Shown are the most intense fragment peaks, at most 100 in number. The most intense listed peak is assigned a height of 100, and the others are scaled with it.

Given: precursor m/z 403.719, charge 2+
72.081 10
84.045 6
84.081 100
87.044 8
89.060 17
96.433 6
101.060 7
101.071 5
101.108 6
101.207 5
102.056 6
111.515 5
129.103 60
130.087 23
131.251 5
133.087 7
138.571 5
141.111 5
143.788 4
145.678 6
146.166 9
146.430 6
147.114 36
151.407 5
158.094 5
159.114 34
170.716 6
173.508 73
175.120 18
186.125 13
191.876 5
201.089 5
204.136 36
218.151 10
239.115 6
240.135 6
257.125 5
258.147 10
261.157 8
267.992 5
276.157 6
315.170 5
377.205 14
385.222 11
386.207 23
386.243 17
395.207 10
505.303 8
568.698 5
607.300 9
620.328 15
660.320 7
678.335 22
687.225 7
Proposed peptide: SVDKTEK
How sure: more likely than not
Other candidates: KATETEK [less likely]
Marked peaks under the best match:
  84.081 K-17 immonium
  129.103 y1-18
  147.114 y1
  159.114 a2
  130.087 y1-17
  620.328 y5
  377.205 y3
  258.147 y2-18
  395.207 p-17^2
  72.081 V immonium
  505.303 y4
  660.320 b6
  102.056 E immonium
  101.108 K immonium
  276.157 y2
  84.045 E-18 immonium

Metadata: The sample was sourced from Saccharomyces cerevisiae. Sample conditions: method: nano C18 LC, Orbitrap Fusion DDA, label-free. Proteins were cut into peptides with trypsin. Fragmentation technique: HCD.